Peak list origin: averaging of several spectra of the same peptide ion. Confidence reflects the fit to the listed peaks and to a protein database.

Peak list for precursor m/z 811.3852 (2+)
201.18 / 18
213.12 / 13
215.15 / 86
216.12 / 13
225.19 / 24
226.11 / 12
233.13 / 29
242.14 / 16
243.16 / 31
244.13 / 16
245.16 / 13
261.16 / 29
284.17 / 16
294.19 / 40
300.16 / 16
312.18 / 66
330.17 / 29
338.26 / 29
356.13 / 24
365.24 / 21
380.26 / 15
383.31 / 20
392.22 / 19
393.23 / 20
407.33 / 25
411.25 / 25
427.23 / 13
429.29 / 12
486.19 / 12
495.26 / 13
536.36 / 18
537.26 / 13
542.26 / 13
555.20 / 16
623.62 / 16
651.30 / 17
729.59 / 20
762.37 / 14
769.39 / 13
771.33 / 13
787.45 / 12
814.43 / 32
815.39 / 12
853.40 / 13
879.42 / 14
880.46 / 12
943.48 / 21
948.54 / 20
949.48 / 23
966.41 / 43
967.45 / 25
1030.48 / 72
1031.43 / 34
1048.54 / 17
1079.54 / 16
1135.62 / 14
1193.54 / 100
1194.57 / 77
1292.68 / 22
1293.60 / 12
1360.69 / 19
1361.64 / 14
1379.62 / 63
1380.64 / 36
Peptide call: EISVYSEYDEFLK, 0.99
Modifications: none | Chemical formula: C75H108N14O26 | Intensity explained: 52% | Cleavages seen: 9 of 12 | Taxon: Escherichia coli
Fragment ions:
ion	m/z
a2	215.15
b2-H2O	225.19
y2-H2O	242.14
b2	243.16
b3-H2O	312.18
b3	330.17
y3	407.33
b4-H2O	411.25
b4	429.29
y4	536.36
y5	651.30
y6	814.43
y6 iso1	815.39
y7	943.48
y8	1030.48
y8 iso1	1031.43
y9	1193.54
y9 iso1	1194.57
y10	1292.68
y10 iso1	1293.60
y11	1379.62
y11 iso1	1380.64

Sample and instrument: Sample organism: Escherichia coli. Fragmentation = HCD. The fragment scans are low resolution (about ±0.5 m/z).